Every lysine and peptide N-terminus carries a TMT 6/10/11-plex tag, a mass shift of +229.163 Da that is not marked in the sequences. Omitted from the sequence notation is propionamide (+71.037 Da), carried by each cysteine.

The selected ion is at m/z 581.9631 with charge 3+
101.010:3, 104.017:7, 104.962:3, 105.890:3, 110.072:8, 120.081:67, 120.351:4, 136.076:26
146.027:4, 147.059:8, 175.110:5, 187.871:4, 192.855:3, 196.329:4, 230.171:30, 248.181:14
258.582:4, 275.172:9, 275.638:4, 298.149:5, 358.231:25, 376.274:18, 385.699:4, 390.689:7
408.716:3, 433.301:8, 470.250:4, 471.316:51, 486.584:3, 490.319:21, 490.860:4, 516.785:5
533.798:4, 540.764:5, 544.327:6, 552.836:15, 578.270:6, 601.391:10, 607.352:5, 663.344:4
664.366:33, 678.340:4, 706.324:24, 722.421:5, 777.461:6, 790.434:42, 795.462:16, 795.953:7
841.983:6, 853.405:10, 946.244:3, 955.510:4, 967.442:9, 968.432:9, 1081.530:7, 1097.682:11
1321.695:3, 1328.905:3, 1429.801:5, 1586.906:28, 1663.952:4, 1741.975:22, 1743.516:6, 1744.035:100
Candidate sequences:
#1 CCQFNLCNK	secure
Modified residues: only the fixed ones | Formula: C68[13C]8H124N18[15N]2O20S3 | Theoretical neutral mass: 1742.8672 Da | Cleavages seen: 7 of 8 | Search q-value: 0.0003 | Organism: Mus musculus | Observed mass: 1742.867 Da | Residues whose order the peaks leave open: C1-C2
Peak labels:
101.010:3 none, 104.017:7 none, 104.962:3 none, 105.890:3 none, 110.072:8 none, 120.081:67 imm(F), 120.351:4 none, 136.076:26 none
146.027:4 none, 147.059:8 none, 175.110:5 none, 187.871:4 none, 192.855:3 none, 196.329:4 none, 230.171:30 intact tag, 248.181:14 none
258.582:4 none, 275.172:9 none, 275.638:4 none, 298.149:5 none, 358.231:25 none, 376.274:18 y1, 385.699:4 none, 390.689:7 none
408.716:3 none, 433.301:8 none, 470.250:4 none, 471.316:51 none, 486.584:3 none, 490.319:21 y2, 490.860:4 none, 516.785:5 none
533.798:4 none, 540.764:5 none, 544.327:6 none, 552.836:15 none, 578.270:6 b2, 601.391:10 none, 607.352:5 none, 663.344:4 none
664.366:33 y3, 678.340:4 a3, 706.324:24 b3, 722.421:5 none, 777.461:6 y4, 790.434:42 none, 795.462:16 none, 795.953:7 none
841.983:6 none, 853.405:10 b4, 946.244:3 none, 955.510:4 none, 967.442:9 b5, 968.432:9 none, 1081.530:7 none, 1097.682:11 none
1321.695:3 none, 1328.905:3 none, 1429.801:5 none, 1586.906:28 none, 1663.952:4 none, 1741.975:22 none, 1743.516:6 none, 1744.035:100 none

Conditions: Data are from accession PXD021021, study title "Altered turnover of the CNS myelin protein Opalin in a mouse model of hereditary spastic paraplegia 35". The sample derives from Mus musculus. Myelin purified from brain by sucrose gradient; acetone precipitation, DTT reduction, acrylamide alkylation, trypsin digestion, TMTsixplex labelling, OFFGEL fractionation (12 fractions), StageTip desalting; Easy-nLC C18 60 min gradient, Orbitrap Velos HCD top10. The sample: material: brain myelin; mixed conditions: wild type and FA2H knockout at 6, 13 and 17 months. Protease used: trypsin. Mass spectrometer used: LTQ Orbitrap Velos. These are deconvoluted peaks, so an ion of higher charge, the precursor included, can appear at its 1+ m/z.